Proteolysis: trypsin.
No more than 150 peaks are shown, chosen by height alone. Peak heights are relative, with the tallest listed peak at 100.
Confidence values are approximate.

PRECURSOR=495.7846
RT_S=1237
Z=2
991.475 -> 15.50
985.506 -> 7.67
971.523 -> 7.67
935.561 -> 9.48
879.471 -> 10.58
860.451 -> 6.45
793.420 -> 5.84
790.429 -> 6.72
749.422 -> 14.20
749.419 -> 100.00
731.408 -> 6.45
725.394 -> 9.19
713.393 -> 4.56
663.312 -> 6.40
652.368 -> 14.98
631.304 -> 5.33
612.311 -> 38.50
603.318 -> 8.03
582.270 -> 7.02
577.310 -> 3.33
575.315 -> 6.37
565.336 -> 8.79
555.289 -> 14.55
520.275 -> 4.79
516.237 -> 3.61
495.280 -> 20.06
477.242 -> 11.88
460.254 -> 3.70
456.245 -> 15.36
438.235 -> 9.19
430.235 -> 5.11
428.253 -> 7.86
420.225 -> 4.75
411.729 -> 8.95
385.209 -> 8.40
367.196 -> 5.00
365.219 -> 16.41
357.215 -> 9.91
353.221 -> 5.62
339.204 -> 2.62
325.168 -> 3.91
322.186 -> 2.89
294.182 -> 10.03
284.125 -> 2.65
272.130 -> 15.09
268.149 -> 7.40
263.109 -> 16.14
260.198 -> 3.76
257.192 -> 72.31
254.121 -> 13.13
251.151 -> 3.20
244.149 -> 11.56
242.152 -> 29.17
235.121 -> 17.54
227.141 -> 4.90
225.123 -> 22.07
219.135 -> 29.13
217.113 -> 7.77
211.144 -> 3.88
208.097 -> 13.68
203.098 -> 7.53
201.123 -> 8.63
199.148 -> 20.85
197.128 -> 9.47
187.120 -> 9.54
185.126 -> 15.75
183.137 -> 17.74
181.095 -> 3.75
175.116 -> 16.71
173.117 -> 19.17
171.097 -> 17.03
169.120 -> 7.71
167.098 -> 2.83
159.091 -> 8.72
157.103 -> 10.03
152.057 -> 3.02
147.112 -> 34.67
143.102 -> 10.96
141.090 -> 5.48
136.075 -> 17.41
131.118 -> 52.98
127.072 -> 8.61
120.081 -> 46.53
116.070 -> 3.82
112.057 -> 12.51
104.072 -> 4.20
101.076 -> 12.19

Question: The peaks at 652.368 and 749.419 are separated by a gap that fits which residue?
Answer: Gap of 97.051 observed, consistent with residue mass 97.053 for proline (P).

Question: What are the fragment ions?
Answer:
m/z 120.081: F immonium
m/z 147.112: y_1
m/z 225.123: b_2-NH3
m/z 242.152: b_2
m/z 294.182: y_2
m/z 339.204: b_3
m/z 365.219: y_3
m/z 385.209: internal PSSI
m/z 430.235: y_8-H2O++
m/z 456.245: internal PSSIA
m/z 565.336: y_5
m/z 603.318: internal PSSIAF
m/z 652.368: y_6
m/z 731.408: y_7-H2O
m/z 749.419: y_7
m/z 860.451: y_8-NH3

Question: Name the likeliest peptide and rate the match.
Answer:
1. LQPSSIAFK (99%)

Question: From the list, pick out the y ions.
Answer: y1, y2, y3, y5, y6 and y7.